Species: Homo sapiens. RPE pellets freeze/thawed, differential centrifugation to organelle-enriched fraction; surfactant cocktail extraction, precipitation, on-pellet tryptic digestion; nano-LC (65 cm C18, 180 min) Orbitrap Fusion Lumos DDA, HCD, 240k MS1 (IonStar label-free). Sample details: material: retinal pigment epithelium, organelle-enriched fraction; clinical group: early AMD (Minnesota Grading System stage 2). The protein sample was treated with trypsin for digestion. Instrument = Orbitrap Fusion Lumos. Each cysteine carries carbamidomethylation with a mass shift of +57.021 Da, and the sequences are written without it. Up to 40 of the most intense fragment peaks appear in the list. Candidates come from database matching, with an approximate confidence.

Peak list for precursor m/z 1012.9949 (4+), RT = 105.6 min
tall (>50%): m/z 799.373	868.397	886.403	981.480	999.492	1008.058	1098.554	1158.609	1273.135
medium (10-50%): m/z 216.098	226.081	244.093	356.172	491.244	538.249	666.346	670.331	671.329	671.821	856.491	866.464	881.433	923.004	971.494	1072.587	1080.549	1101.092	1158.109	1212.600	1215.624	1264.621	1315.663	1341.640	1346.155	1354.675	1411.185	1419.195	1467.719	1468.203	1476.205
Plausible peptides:
1. FAHTNVESLVNEYDDNGEGIILFRPSHLTNKFEDK (99%)
Modified residues: none; Molecular formula: C180H270N48O59; Calculated mass: 4047.9603 Da; Precursor mass error: -2.4 ppm; Share of listed intensity explained: 93%; Bond coverage: 20 of 34; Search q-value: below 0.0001; Organism: Homo sapiens; Observed mass: 4047.950 Da
Peaks accounted for: 216.098 [int(TN)], 226.081 [int(NE-H2O)], 244.093 [int(NE)], 356.172 [b(3)], 491.244 [b(9)-H2O²⁺], 538.249 [y(4)], 666.346 [y(5)], 670.331 [b(6)], 671.329 [b(12)²⁺], 799.373 [b(7)], 866.464 [y(14)²⁺], 868.397 [b(8)-H2O], 881.433 [y(7)], 886.403 [b(8)], 923.004 [y(15)²⁺], 971.494 [a(9)], 981.480 [b(9)-H2O], 999.492 [b(9)], 1008.058 [y(17)²⁺], 1072.587 [y(18)²⁺], 1080.549 [b(10)-H2O], 1098.554 [b(10)], 1101.092 [y(19)²⁺], 1158.109 [y(20)²⁺], 1158.609 [y(20)²⁺ iso1], 1212.600 [b(11)], 1215.624 [y(21)²⁺], 1264.621 [y(22)-NH3²⁺], 1273.135 [y(22)²⁺], 1315.663 [y(11)], 1341.640 [b(12)], 1346.155 [y(23)-NH3²⁺], 1354.675 [y(23)²⁺], 1419.195 [y(24)²⁺], 1467.719 [y(25)-NH3²⁺], 1476.205 [y(25)²⁺]